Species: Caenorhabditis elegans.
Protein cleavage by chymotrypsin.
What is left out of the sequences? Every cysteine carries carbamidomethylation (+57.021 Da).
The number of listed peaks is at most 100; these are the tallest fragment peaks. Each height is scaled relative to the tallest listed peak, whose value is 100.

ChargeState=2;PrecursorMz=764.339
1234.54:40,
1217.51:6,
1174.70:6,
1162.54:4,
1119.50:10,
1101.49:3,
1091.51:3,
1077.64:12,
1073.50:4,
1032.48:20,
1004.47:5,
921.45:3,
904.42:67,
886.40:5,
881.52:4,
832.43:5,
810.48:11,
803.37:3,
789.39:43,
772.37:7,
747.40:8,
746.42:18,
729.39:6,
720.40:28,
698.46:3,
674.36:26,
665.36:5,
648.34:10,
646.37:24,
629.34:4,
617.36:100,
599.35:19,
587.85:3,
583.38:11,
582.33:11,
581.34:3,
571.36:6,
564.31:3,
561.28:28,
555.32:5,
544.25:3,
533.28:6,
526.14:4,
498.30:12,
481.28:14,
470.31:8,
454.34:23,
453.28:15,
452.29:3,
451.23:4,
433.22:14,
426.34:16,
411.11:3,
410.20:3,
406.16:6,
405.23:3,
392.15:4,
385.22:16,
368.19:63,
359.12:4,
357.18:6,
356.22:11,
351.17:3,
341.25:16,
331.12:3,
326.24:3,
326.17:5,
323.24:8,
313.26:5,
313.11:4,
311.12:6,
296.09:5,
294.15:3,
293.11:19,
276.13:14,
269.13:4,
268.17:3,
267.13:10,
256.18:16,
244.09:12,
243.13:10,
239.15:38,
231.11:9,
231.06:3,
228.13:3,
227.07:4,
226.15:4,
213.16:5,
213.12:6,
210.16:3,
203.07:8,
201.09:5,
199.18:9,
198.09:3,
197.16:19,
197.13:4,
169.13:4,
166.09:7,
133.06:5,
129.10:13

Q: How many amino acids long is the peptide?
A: 12 residues.

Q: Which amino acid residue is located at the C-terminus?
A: F = phenylalanine.

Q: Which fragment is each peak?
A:
ion	m/z
y1 +F	166.09
y2 +Q	294.15
b3 +RFE	433.22
b4 +Q	561.28
b5 +I	674.36
b6 +D	789.39
b7 +D	904.42
b8 +Q	1032.48
b9 +S	1119.50
b10 +D	1234.54
y2-H2O	276.13
y3-NH3	392.15
b4-NH3	544.25
b6-NH3	772.37
b7-H2O	886.40
b9-H2O	1101.49
b10-NH3	1217.51
a3	405.23
a4	533.28
a5	646.37
a8	1004.47
a9	1091.51
internal-DQS-H2O	313.11
internal-DQS	331.12
internal-QID	357.18
internal-DDQ	359.12

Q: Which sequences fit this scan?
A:
- RFEQIDDQSDQF (high, 99%)

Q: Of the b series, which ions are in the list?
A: b3, b4, b5, b6, b7, b8, b9 and b10.